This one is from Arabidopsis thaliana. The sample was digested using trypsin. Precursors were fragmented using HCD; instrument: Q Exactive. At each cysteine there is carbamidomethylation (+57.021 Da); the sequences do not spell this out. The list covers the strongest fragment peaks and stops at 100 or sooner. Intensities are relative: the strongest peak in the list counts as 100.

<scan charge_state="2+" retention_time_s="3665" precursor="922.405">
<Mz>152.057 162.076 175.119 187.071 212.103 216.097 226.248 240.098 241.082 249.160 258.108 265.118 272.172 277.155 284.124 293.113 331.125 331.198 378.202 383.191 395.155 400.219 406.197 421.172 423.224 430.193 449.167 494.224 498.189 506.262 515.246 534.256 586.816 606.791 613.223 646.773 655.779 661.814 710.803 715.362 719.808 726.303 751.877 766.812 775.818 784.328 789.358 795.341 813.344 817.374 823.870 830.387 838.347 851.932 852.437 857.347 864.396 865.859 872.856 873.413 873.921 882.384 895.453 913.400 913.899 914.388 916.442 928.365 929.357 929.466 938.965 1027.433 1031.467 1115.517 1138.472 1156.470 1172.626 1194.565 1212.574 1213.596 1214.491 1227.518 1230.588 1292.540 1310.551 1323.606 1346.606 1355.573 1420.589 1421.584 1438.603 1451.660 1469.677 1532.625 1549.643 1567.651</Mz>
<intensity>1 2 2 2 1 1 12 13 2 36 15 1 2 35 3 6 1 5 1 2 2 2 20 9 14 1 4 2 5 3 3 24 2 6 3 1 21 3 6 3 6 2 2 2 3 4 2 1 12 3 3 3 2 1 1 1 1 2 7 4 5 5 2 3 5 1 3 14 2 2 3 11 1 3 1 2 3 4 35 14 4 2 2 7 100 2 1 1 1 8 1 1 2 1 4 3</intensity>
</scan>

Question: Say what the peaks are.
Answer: 187.071 GE internal, 240.098 EQ-H2O internal, 249.160 a_2, 258.108 EQ internal, 265.118 YE-CO internal, 277.155 b_2, 284.124 PGE internal, 293.113 YE internal, 331.198 y_3, 378.202 a_3, 383.191 PGEV internal, 400.219 y_4-H3PO4, 406.197 b_3, 421.172 YEQ internal, 506.262 a_4, 515.246 y_5-H3PO4, 534.256 b_4, 606.791 y_12-H3PO4^2+, 613.223 y_5, 646.773 y_12-H2O^2+, 655.779 y_12^2+, 710.803 y_13-H2O^2+, 715.362 y_7-H3PO4, 719.808 y_13^2+, 726.303 y_6, 775.818 y_14-NH3^2+, 784.328 y_14^2+, 813.344 y_7, 817.374 b_7, 830.387 y_8-H3PO4, 857.347 y_15-NH3^2+, 865.859 y_15^2+, 873.413 p-H3PO4^2+, 873.921 p-H3PO4^2+ isotope, 913.400 p-H2O^2+, 913.899 p-H2O^2+ isotope, 916.442 b_8, 928.365 y_8, 1027.433 y_9, 1031.467 b_9, 1115.517 y_11-H3PO4, 1138.472 y_10-H2O, 1156.470 y_10, 1212.574 y_12-H3PO4, 1292.540 y_12-H2O, 1310.551 y_12, 1346.606 b_12, 1420.589 y_13-H2O, 1421.584 y_13-NH3, 1438.603 y_13, 1469.677 y_14-H3PO4, 1549.643 y_14-H2O, 1567.651 y_14

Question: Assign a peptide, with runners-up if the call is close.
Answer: LYEQPGEVDSLDS(ph)PSK [95%]

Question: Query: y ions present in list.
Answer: y3, y5, y6, y7, y8, y9, y10, y12, y13, y14 and y15.

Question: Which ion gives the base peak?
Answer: At m/z 1310.551 the ion is y_12, which denotes the last 12 residues (PGEVDSLDSPSK), charge 1+.

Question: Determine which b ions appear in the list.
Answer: b2, b3, b4, b7, b8, b9 and b12.